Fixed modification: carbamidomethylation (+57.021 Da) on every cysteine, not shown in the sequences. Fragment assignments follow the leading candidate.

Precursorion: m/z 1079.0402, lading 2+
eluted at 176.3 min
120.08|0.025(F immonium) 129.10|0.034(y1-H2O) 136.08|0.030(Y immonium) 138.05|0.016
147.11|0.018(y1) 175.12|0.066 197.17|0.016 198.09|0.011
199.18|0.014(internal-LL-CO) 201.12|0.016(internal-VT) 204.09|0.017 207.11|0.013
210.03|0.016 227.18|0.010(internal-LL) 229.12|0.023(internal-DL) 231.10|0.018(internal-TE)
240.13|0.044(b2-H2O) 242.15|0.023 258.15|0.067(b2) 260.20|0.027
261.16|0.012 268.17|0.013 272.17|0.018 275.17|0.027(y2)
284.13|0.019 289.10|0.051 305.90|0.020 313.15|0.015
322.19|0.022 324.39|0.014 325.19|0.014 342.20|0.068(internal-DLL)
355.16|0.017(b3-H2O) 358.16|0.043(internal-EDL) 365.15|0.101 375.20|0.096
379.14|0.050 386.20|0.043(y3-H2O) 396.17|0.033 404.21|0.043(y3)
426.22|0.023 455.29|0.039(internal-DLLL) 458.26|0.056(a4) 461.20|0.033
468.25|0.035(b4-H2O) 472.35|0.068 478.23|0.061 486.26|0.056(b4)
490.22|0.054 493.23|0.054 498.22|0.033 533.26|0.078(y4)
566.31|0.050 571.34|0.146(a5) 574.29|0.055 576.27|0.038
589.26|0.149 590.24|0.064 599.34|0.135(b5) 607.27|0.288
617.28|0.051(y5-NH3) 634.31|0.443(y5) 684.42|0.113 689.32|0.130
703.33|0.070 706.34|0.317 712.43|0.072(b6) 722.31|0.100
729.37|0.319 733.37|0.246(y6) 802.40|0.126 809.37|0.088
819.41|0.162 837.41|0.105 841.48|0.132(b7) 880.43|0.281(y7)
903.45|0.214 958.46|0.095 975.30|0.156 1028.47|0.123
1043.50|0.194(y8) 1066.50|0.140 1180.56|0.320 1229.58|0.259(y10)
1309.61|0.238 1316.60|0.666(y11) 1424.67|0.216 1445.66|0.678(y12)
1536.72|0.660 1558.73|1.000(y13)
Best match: KEDLLLESGEYFVTEEQK
Conf.: secure
Modifications: none
Molecular formula: C96H149N21O35
Error: +6.2 ppm
Matched intensity: 49%
Bond coverage: 14 of 17
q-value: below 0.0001
Protein's organism: Toxoplasma gondii
Probable second peptide in the scan: AFCQINLENYGSAVVDAER (2+), giving y1 175.12, y3 375.20, b3 379.14, y4 490.22, y9 903.45, y11 1180.56, y12 1309.61, y14 1536.72

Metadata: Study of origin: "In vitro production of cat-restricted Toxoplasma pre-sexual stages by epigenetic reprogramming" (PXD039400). The study covers Homo sapiens and Toxoplasma gondii RH. Sample details: strain: RH AP2XII-1 mAID / AP2XI-2 mAID; material: infected human foreskin fibroblast cells; genotype: AP2XII-1 and AP2XI-2 conditional double knockdown (auxin-inducible degron); treatment: indole-3-acetic acid (AP2 depletion); time: 48 h; medium: DMEM with 10% fetal bovine serum. The digesting enzyme was trypsin. These spectra were measured on Q Exactive HF.